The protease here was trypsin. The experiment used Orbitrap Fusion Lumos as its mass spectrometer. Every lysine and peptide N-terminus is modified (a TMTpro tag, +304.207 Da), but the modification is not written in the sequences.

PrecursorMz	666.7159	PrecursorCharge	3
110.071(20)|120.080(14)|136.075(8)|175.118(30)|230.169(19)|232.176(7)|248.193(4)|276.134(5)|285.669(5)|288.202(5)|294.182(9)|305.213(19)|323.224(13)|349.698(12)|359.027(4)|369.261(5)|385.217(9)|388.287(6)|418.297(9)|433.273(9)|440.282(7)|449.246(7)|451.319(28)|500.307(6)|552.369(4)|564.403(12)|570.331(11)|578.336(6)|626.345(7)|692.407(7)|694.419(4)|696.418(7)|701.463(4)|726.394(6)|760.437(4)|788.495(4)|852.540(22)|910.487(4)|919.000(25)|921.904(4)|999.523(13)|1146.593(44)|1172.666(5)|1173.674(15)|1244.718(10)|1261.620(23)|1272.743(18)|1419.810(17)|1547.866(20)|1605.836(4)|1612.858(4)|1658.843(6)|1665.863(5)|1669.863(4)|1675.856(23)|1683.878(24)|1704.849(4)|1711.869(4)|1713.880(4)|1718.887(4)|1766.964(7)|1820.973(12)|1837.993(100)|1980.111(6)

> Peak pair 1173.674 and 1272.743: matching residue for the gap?
The spacing of 99.069 matches valine (V), whose residue mass is 99.068.

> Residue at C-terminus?
Arginine (R)

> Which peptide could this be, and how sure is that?
KDFSSVFQYLR (very strong)

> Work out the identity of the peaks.
175.118 y1+ +R, 288.202 y2+ +L, 726.394 y5+ +FQY, 999.523 y8+ +SSV, 1146.593 y9+ +F, 1261.620 y10+ +D, 369.261 b1++ +K, 852.540 b2+ +D, 500.307 b3++ +F, 1173.674 b5+ +SS, 1272.743 b6+ +V, 1419.810 b7+ +F, 1547.866 b8+ +Q, 578.336 b5-H2O++, 120.080 Imm-F, 136.075 Imm-Y, 305.213 cleaved tag

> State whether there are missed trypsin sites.
1 missed: after K1.

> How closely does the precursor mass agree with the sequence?
The calculated m/z comes out at 666.7150, for an error of +1.4 ppm.

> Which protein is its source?
3-hydroxyisobutyrate dehydrogenase, mitochondrial (Hibadh, Q99L13), residues 320 to 330.